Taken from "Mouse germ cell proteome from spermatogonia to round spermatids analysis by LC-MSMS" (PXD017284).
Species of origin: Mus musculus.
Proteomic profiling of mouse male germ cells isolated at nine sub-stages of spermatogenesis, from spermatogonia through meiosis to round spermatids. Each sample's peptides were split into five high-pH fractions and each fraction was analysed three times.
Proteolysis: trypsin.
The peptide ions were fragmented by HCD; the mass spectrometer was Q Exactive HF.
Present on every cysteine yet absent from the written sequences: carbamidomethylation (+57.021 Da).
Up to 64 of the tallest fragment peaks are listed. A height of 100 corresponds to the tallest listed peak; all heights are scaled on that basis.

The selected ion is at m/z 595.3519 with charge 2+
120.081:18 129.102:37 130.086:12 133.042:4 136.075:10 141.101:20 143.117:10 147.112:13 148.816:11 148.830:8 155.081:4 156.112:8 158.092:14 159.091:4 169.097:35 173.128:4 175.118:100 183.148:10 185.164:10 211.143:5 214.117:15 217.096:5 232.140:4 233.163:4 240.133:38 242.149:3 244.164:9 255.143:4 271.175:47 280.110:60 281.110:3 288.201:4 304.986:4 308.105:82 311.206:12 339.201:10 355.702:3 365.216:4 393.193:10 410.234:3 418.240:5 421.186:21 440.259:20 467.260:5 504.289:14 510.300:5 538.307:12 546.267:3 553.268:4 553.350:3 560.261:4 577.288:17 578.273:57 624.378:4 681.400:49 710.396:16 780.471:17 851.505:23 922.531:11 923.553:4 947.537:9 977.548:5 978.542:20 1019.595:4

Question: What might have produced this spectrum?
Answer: AVPAAVGAIPAPR (0.99)

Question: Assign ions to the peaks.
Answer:
- a2, 143.117
- y1-NH3, 158.092
- y1, 175.118
- int PAA, 240.133
- int AAV, 242.149
- y2-NH3, 255.143
- a4, 311.206
- b4, 339.201
- b5, 410.234
- y4, 440.259
- int PAAVGA, 467.260
- y11++, 510.300
- y6, 624.378
- y7, 681.400
- y8, 780.471
- y9, 851.505
- y11, 1019.595

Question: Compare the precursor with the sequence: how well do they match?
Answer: Computed m/z 595.3562, giving -7.3 ppm error.

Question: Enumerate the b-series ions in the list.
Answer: b4 and b5.

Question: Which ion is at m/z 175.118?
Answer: m/z 175.118 corresponds to y1, i.e. the last residue (R), charge 1+.

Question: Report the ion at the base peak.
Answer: The peak at m/z 175.118 is assigned to y1, which represents the last residue (R), charge 1+.